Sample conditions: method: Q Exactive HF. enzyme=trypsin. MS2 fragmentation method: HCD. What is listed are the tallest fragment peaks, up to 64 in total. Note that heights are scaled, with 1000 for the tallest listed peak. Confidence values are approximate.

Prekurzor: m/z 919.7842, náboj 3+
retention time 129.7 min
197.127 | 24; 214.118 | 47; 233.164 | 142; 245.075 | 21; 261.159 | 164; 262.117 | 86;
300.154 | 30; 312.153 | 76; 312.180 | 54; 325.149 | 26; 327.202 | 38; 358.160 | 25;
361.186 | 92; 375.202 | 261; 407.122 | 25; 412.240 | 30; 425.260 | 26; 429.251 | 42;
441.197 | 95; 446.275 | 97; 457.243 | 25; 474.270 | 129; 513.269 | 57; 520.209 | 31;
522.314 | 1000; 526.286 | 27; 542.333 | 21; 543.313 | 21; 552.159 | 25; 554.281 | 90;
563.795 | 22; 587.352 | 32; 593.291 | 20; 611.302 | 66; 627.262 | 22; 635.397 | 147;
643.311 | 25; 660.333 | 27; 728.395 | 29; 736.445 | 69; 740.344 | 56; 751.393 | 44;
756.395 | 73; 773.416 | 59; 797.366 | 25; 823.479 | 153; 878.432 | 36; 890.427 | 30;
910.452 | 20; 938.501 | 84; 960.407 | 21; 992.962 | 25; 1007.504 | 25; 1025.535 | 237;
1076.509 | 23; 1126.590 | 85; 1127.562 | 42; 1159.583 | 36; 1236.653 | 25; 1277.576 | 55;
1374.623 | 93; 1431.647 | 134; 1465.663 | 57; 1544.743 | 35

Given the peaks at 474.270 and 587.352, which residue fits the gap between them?
Observed 113.082, residue mass 113.084, matched to leucine or isoleucine (L/I).

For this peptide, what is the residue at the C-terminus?
The residue is arginine (R).

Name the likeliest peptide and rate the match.
IFNVLGEPVDELGPC(+47.98)TSDSTLPIHR 90%

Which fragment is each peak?
312.180	y2
425.260	y3
522.314	y4
635.397	y5
736.445	y6
823.479	y7
412.240	y7²⁺
938.501	y8
1025.535	y9
513.269	y9²⁺
1126.590	y10
563.795	y10²⁺
1277.576	y11
1374.623	y12
1431.647	y13
1544.743	y14
992.962	y18²⁺
261.159	b2
375.202	b3
474.270	b4
587.352	b5
773.416	b7
457.243	b4-NH3
756.395	b7-NH3
233.164	a2
446.275	a4
197.127	internal PV
214.118	internal NV
245.075	internal DE
262.117	internal FN
300.154	internal LGE
312.153	internal PVD
327.202	internal NVL
358.160	internal DEL
361.186	internal FNV
407.122	internal GPC(+47.98)T
441.197	internal EPVD
552.159	internal PC(+47.98)TSD
554.281	internal PVDEL
611.302	internal PVDELG

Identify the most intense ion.
m/z 522.314 = y4; the last 4 residues (PIHR), charge 1+.

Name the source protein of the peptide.
ATP synthase subunit beta (atpB, G9FI98, Phaeocystis antarctica), residues 94 to 118 (not unique: other genes encoding it, 1).

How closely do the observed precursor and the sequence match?
Expected m/z 919.7848; deviation -0.7 ppm.

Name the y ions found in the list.
y2, y3, y4, y5, y6, y7, y8, y9, y10, y11, y12, y13, y14 and y18.